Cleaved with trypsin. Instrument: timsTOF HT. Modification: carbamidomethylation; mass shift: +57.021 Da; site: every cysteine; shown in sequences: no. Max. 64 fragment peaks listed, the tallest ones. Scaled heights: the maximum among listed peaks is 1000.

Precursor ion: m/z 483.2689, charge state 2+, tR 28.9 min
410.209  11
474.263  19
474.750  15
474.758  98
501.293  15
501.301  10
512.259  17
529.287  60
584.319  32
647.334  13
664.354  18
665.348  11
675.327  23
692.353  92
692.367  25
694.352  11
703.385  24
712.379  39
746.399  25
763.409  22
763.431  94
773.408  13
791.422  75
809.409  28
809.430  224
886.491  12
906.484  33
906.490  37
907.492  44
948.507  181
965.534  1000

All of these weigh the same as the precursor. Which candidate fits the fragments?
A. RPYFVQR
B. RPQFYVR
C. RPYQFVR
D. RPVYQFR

Candidate B. b and y ions matched in the spectrum: 3 for A, 6 for B, 4 for C and 3 for D.

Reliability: 0.99
Annotated peaks:
410.209 → int(FYV)
474.263 → prec-H2O^2
474.758 → prec-NH3^2
501.293 → a4
512.259 → b4-NH3
529.287 → b4
584.319 → y4
664.354 → a5
675.327 → b5-NH3
692.353 → b5
712.379 → y5
763.431 → a6
773.408 → b6-H2O
791.422 → b6
809.430 → y6
965.534 → prec